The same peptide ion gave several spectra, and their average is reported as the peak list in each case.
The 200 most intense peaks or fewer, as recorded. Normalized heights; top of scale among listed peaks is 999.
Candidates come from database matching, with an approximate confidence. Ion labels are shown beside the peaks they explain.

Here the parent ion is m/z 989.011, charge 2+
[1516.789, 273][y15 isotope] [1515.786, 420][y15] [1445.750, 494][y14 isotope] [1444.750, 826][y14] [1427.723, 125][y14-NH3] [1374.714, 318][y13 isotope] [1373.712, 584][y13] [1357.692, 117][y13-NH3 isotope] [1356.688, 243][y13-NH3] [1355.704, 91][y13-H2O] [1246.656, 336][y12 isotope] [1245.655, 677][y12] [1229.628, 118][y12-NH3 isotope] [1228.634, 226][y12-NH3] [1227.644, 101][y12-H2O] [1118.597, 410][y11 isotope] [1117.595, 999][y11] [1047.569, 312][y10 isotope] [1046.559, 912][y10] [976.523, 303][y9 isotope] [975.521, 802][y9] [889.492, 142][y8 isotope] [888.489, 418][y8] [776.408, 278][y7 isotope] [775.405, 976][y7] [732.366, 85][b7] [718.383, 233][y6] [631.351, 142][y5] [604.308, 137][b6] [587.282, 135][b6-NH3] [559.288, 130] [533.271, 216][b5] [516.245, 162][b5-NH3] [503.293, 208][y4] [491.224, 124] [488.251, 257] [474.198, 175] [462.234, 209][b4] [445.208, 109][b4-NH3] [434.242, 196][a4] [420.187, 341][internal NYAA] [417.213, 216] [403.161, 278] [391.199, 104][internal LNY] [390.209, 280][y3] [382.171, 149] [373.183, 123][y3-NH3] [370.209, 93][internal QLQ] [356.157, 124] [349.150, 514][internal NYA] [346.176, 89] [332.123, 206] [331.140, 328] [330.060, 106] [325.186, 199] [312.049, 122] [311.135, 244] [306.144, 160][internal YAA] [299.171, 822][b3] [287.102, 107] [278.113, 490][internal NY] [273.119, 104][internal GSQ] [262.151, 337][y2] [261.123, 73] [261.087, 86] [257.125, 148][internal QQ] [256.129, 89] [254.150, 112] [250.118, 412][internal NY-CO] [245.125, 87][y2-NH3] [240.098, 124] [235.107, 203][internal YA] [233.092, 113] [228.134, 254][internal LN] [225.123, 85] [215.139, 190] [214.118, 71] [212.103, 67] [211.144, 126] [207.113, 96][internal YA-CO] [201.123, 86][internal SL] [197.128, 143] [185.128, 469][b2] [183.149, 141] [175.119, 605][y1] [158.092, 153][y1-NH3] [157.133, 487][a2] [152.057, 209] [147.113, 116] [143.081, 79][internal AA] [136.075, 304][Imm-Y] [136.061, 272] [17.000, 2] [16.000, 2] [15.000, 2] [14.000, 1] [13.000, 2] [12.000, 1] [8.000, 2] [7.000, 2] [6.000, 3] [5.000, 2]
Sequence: ALNYAAQQAASLGSQLQSR
Reliability: secure
Mods: none; Calculated monoisotopic mass: 1976.0076 Da; Explained intensity: 80%; Bond coverage: 17 of 18; Order not shown by the fragments: A1-L2

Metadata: This one is from Escherichia coli. Fragmentation: HCD.